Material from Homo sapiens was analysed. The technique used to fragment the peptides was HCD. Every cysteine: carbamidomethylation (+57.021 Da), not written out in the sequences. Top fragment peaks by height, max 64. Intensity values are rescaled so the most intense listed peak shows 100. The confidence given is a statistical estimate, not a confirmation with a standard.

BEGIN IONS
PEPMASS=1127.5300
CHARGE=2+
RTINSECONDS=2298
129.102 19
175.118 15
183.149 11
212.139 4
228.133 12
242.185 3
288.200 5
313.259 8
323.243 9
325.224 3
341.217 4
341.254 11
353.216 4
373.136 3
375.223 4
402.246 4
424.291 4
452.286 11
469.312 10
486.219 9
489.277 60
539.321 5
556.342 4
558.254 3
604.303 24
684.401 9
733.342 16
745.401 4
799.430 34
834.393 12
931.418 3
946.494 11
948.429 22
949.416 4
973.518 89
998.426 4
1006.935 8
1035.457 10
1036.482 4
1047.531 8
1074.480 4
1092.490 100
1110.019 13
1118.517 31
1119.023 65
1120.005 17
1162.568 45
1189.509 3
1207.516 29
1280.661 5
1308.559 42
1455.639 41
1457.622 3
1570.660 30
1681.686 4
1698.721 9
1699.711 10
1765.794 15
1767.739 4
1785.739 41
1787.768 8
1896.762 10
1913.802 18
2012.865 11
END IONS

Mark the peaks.
ion	m/z
y1	175.118
int(VQ)	228.133
b2	242.185
y2	288.200
a3	313.259
b3-H2O	323.243
int(IVQ)	341.217
b3	341.254
y3	402.246
b4-NH3	452.286
b4	469.312
y4	489.277
b5-NH3	539.321
b5	556.342
y5	604.303
b6	684.401
y6	733.342
b7	799.430
y7	834.393
y8-NH3	931.418
b8	946.494
y8	948.429
y18-NH3++	998.426
y18++	1006.935
y9	1035.457
b9	1047.531
y10-H2O	1074.480
y10	1092.490
precursor-H2O++	1118.517
precursor-NH3++	1119.023
b10	1162.568
y11-H2O	1189.509
y11	1207.516
y12	1308.559
y13	1455.639
y14	1570.660
y15-NH3	1681.686
y15	1698.721
y15 M+1	1699.711
b16	1765.794
y16-H2O	1767.739
y16	1785.739
y17-NH3	1896.762
y17	1913.802
y18	2012.865

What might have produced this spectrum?
  KIVQSQDFTDGSNTEDSNLR [0.99]

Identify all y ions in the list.
y1, y2, y3, y4, y5, y6, y7, y8, y9, y10, y11, y12, y13, y14, y15, y16, y17 and y18.

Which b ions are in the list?
b2, b3, b4, b5, b6, b7, b8, b9, b10 and b16.